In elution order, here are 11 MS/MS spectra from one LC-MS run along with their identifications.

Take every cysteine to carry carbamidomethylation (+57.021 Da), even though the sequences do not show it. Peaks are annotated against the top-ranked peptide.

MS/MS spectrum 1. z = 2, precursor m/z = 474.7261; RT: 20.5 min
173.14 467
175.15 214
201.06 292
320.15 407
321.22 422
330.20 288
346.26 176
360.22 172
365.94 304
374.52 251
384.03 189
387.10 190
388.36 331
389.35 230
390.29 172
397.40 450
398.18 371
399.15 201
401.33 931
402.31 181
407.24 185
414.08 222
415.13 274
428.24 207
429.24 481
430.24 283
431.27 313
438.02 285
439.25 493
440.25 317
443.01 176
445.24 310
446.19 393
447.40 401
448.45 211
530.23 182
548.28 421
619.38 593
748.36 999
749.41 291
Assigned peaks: a2 (173.14); y1 (175.15); b2 (201.06); b3 (330.20); y3 or b4 (401.33); y7(2+) (431.27); b5-18 or y4-18 (530.23); y4 (548.28); y5 (619.38); y6 (748.36); y6 13C (749.41)
Peptide: SLEAM(ox)PER
Estimated confidence: secure
Not ruled out: none close
Modified residues: oxidation on M5
Precursor mass error: -0.6 ppm
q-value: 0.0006

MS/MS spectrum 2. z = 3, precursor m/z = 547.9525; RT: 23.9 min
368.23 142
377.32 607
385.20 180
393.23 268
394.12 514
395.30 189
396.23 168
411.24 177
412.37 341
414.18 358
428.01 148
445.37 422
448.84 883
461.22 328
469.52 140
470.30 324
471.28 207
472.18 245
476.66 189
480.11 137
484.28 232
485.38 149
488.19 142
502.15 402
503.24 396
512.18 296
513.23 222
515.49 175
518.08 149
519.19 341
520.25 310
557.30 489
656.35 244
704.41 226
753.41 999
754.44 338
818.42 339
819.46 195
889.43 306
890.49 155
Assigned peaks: y7(2+) (377.32); b3 (385.20); b8(2+) (445.37); y4 (470.30); b4 (484.28); y5 (557.30); y6 (656.35); b6 (704.41); y7 (753.41); y7 13C (754.44); b7 (818.42); b7 13C (819.46); b8 (889.43); b8 13C (890.49)
Peptide: RVEVGYNAPVSHSAR
Estimated confidence: secure
Not ruled out: none close
Modified residues: none
Precursor mass error: -1.6 ppm
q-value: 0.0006

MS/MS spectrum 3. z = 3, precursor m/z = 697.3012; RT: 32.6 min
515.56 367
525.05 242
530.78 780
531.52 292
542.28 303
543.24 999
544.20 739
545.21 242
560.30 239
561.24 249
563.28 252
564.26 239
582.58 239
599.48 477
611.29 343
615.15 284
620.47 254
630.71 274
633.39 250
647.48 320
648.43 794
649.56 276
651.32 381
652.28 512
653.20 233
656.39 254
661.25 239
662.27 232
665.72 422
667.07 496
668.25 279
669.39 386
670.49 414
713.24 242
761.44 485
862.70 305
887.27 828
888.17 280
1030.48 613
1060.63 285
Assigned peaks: y9(2+) (530.78); b12(2+) (615.15); y5 (648.43); y5 13C (649.56); b13-18(2+) (656.39); b13(2+) (665.72); y6 (761.44); y7 (862.70); y16(2+) (887.27); b10 (1030.48); y9 (1060.63)
Peptide: M(ox)GICGEHGGDPTTIGFCHK
Estimated confidence: probable
Not ruled out: none close
Modified residues: oxidation on M1
Precursor mass error: +0.1 ppm
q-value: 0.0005

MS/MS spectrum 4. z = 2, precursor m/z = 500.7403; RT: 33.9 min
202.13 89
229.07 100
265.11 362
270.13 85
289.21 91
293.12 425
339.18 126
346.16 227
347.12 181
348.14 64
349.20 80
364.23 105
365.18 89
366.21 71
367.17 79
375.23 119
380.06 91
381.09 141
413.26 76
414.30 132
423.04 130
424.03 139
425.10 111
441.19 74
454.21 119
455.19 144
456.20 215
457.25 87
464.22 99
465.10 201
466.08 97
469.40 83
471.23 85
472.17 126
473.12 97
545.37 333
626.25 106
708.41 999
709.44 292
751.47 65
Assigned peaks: a2 (265.11); b2 (293.12); y3 (375.23); b3 (456.20); b3 13C (457.25); y5 (545.37); b5 (626.25); y6 (708.41); y6 13C (709.44)
Peptide: YEYGLEAR
Estimated confidence: probable
Not ruled out: none close
Modified residues: none
Precursor mass error: -0.1 ppm
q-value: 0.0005

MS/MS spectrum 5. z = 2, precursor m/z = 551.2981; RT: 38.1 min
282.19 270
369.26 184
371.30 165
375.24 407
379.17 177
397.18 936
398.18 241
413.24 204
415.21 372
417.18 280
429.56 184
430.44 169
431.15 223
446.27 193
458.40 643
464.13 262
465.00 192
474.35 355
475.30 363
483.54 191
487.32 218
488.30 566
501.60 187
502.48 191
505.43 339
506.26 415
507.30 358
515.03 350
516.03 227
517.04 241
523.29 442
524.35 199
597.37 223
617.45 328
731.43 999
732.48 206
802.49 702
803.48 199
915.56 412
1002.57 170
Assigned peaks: b3-18 (282.19); b4 (371.30); y3 (375.24); y8(2+) (458.40); y4 (488.30); b6-17 (597.37); y5 (617.45); y6 (731.43); y6 13C (732.48); y7 (802.49); y7 13C (803.48); y8 (915.56); y9 (1002.57)
Peptide: VSLANEIAER
Estimated confidence: secure
Not ruled out: none close
Modified residues: none
Precursor mass error: -0.9 ppm
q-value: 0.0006

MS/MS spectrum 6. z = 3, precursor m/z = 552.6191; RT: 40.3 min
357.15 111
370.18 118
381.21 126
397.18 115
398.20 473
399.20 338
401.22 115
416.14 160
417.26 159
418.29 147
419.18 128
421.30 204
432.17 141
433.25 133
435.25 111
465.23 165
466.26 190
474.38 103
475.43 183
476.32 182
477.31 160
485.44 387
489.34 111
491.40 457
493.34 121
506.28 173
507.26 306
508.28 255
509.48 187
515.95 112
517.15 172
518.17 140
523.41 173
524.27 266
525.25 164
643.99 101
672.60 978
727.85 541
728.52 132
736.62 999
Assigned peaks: b4 (370.18); b8(2+) (416.14); y13(3+) (491.40); b10-18(2+) (507.26); y11(2+) (643.99); y12(2+) (672.60); y13(2+) (736.62)
Peptide: ALQGSDCVISLHVEK
Estimated confidence: probable
Not ruled out: none close
Modified residues: only the fixed ones
Precursor mass error: +0.4 ppm
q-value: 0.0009

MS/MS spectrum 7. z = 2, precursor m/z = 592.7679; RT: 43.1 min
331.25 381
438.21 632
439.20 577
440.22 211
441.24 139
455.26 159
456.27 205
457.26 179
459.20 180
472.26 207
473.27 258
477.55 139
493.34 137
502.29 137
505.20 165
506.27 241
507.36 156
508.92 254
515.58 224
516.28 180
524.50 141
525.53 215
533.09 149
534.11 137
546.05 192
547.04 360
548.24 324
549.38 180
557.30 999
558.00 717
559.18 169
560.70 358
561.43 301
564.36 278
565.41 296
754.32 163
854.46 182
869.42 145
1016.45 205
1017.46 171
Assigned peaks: y3 (331.25); y8(2+) (508.92); y9(2+) (557.30); y6 (754.32); b7 (854.46); y7 (869.42); y8 (1016.45)
Peptide: APFDM(ox)FEPSK
Estimated confidence: secure
Not ruled out: none close
Modified residues: oxidation on M5
Precursor mass error: -0.6 ppm
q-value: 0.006

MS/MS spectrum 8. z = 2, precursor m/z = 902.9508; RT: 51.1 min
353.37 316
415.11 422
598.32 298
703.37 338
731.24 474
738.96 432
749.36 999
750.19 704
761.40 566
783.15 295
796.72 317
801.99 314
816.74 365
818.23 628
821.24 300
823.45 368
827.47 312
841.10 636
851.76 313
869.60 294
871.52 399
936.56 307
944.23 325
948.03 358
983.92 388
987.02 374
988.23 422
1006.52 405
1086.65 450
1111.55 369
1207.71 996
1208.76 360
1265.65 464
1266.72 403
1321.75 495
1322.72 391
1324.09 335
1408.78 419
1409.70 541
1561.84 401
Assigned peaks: b7 (598.32); y15(2+) (761.40); y16(2+) (818.23); y7 (823.45); b10 (869.60); y8 (936.56); y11 (1207.71); y11 13C (1208.76); y13 (1321.75); y13 13C (1322.72); y14 (1408.78); b16 (1561.84)
Peptide: GIIISGGPSSIYDDDAPK
Estimated confidence: probable
Not ruled out: none close
Modified residues: none
Precursor mass error: -1.1 ppm
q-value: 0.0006

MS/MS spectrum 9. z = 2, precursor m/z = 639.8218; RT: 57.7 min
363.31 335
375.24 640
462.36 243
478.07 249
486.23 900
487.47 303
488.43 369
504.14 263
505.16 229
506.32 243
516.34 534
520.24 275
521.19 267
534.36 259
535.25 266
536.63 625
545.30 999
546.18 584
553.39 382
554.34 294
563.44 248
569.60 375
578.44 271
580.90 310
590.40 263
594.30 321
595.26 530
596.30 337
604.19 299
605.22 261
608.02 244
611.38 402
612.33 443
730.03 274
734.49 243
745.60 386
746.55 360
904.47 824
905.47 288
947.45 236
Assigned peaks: y3 (375.24); y4 (488.43); a4 (506.32); b4 (534.36); y5 (545.30); b6 (734.49); y7 (745.60); b8 (904.47); b8 13C (905.47)
Peptide: (ac)-M(ox)QSELSGILSR
Estimated confidence: probable
Not ruled out: none close
Modified residues: acetylation on the N-terminus and oxidation on M1
Precursor mass error: +0.4 ppm
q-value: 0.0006

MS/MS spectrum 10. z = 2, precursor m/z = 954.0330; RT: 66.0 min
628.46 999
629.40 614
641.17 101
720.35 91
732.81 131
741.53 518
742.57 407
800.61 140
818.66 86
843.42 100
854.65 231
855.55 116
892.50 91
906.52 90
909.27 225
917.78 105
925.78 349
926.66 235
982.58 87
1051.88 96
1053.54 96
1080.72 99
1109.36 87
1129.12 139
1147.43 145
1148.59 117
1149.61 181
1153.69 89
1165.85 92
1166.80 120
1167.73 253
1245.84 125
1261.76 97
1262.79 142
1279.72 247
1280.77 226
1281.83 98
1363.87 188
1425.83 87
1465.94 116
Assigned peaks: y5 (628.46); y6 (741.53); y15(2+) (818.66); y7 (854.65); y7 13C (855.55); y8 (925.78); y8 13C (926.66); b10 (982.58); b11 (1053.54); b12 (1166.80); b13-18 (1261.76); b13-17 (1262.79); b13 (1279.72); b13 13C (1280.77)
Peptide: SIAADSPLNIALLPEQVR
Estimated confidence: probable
Not ruled out: none close
Modified residues: none
Precursor mass error: -0.5 ppm
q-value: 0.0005

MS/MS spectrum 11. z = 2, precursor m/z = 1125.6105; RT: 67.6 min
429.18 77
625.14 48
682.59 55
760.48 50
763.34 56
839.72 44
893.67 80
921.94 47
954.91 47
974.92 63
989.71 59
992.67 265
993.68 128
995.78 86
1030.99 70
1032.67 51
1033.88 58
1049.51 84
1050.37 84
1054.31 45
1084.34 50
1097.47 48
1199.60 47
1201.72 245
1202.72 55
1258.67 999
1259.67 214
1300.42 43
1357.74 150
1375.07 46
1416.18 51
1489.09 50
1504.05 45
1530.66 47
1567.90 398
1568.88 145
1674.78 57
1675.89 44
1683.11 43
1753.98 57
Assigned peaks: y4 (429.18); y7 (760.48); b8-17 (763.34); b9 (893.67); y10 (989.71); b10 (992.67); b10 13C (993.68); b11-17 (1032.67); b11 (1049.51); y12 (1201.72); y12 13C (1202.72); y13 (1258.67); y13 13C (1259.67); y14 (1357.74); y16 (1567.90); y16 13C (1568.88); b18 (1674.78); b18 13C (1675.89)
Peptide: LIGDVANPLVGPDGATAIFGPQK
Estimated confidence: probable
Not ruled out: none close
Modified residues: none
Precursor mass error: +0.4 ppm
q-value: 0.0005

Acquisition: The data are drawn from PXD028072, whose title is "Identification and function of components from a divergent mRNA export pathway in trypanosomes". The sample analysed here came from Trypanosoma cruzi Dm28c. Affinity-purified proteins were run into 4–12% NuPAGE gel, silver-stained, excised and digested in-gel with trypsin; peptides were analysed by nano LC-MS/MS on C18 with an Orbitrap (data-dependent CID). Proteins were cut into peptides with trypsin. Run on LTQ Orbitrap XL ETD. The fragment scans are low resolution (about ±0.5 m/z).